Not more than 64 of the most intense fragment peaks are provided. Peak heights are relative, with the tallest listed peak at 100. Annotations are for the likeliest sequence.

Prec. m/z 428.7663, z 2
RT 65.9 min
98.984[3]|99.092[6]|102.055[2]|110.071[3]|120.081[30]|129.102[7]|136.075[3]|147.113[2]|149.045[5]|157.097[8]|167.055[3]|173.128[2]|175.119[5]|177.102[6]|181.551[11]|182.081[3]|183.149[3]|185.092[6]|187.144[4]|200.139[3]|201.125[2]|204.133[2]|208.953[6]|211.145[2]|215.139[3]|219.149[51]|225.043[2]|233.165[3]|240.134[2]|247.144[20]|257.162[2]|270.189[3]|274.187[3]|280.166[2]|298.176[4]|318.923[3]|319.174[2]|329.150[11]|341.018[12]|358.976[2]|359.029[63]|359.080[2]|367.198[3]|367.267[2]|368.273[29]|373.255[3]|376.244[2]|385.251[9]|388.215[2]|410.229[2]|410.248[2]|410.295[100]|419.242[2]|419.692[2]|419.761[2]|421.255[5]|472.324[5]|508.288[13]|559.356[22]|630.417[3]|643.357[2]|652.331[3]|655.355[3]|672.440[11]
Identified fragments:
mz,ion
175.12,y1
274.19,y2
373.26,y3
472.32,y4
559.36,y5
672.44,y6
385.25,y7²⁺
185.09,b2
298.18,b3
257.16,y2-NH3
376.24,y7-H2O²⁺
280.17,b3-H2O
367.20,b4-H2O
157.10,a2
419.76,parent-H2O²⁺
Sequence: SPLSVVVR
Reliability: confident, 99%
Modifications: none
Molecular formula: C38H69N11O11
Precursor mass error: +0.3 ppm
Share of listed intensity explained: 16%
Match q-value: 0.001
Protein's organism: Mus musculus
Specificity: one end was not made by the enzyme

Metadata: This sample is of Mus musculus origin. Conditions of this sample: strain: immortalized bone-marrow-derived macrophages (iBMDM); material: cells; genotype: wild type; treatment: Pam3CSK4 priming then transfected Kdo2-lipid A (double stimulation); time: 6 h priming then 24 h transfection. Proteins were digested with trypsin. Instrument: LTQ Orbitrap Elite, HCD.